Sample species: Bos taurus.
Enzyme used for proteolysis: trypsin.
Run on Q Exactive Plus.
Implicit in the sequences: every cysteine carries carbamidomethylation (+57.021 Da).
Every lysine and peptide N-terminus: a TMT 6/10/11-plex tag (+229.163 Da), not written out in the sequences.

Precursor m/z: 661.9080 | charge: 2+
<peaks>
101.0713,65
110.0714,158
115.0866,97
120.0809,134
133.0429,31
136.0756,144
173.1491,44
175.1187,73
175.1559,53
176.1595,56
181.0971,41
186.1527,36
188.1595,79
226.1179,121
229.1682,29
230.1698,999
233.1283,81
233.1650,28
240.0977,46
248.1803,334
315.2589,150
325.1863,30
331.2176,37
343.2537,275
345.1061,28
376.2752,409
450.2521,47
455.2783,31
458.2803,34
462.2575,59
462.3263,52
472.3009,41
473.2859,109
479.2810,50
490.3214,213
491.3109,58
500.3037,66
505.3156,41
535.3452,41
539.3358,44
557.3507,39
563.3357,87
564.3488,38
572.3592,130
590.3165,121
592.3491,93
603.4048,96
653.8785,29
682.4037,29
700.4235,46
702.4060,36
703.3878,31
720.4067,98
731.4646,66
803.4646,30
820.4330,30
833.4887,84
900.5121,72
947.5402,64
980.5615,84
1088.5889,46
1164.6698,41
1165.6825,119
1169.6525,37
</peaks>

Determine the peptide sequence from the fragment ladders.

With m/z 661.9080 and charge 2+, the precursor has a neutral mass of 1321.801 Da.

The y series is read from the C-terminus and starts from water plus a proton (19.018):
y1 376.2752: +357.2574 = K(+229.16)
y3 592.3491: +216.0739 = a gap that may be D + T, or E + S (this step gives no order)
y4 720.4067: +128.0576 = Q
y5 833.4887: +113.0820 = L/I
y6 980.5615: +147.0728 = F
Taking the last y ion from MH+ leaves 342.25 = L/I with the terminal +229.16

Reading the b ions from the N-terminus, with a proton (1.007) as the start:
b1 343.2537: +342.2464 = L/I with the terminal +229.16
b2 490.3214: +147.0677 = F
b3 603.4048: +113.0834 = L/I
b4 731.4646: +128.0598 = Q
b6 947.5402: +216.0756 = a gap that may be D + T, or E + S (this step gives no order)
The last b ion falls 357.26 short of MH+ minus water, which corresponds to K(+229.16)

Together the steps give LFLQ[216.0756 Da]K, with each open stretch written as its mass. Leu and Ile weigh the same, so both are written L.

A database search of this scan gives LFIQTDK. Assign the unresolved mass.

TD weighs 216.075, for the gap of 216.0756.
Whole peptide: calculated 1321.801 Da, measured 1321.801.

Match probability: 0.98
Fragment annotation: 101.0713: immonium Q, 120.0809: immonium F, 230.1698: intact tag, 315.2589: a1, 343.2537: b1, 376.2752: y1, 462.3263: a2, 473.2859: y2-H2O, 490.3214: b2, 592.3491: y3, 603.4048: b3, 703.3878: y4-NH3, 720.4067: y4, 731.4646: b4, 833.4887: y5, 947.5402: b6, 980.5615: y6